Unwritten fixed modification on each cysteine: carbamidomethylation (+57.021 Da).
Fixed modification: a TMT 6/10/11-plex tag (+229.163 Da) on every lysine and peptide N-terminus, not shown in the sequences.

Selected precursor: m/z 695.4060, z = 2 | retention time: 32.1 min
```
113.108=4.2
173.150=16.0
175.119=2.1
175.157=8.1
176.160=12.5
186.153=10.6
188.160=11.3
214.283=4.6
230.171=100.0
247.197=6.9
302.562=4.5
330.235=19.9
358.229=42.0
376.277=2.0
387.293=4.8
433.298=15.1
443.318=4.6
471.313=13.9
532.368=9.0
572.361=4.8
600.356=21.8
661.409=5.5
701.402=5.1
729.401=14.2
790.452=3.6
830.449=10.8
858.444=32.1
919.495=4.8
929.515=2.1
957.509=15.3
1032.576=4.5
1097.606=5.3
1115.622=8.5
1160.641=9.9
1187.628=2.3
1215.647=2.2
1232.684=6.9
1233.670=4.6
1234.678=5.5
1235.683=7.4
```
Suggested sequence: QLEEEKR
Chance of being right: 90%
Formula: C54[13C]8H106N14[15N]2O19; Mass error: -3.9 ppm; Share of listed intensity explained: 64%; Bonds covered: 6 of 6; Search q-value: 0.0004; Residues the ladder does not order: none
Assigned peaks: 175.12 y(1) | 230.17 intact tag | 330.24 a(1) | 358.23 b(1) | 443.32 a(2) | 471.31 b(2) | 532.37 y(2) | 572.36 a(3) | 600.36 b(3) | 661.41 y(3) | 701.40 a(4) | 729.40 b(4) | 790.45 y(4) | 830.45 a(5) | 858.44 b(5) | 919.50 y(5) | 1032.58 y(6)

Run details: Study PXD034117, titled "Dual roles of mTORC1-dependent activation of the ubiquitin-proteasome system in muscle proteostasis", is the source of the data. Taxon: Mus musculus. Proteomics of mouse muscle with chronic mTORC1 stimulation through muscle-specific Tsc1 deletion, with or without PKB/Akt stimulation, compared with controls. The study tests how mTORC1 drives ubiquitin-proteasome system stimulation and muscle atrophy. Conditions of this sample: material: skeletal muscle. The digestion used trypsin. The instrument was Q Exactive HF.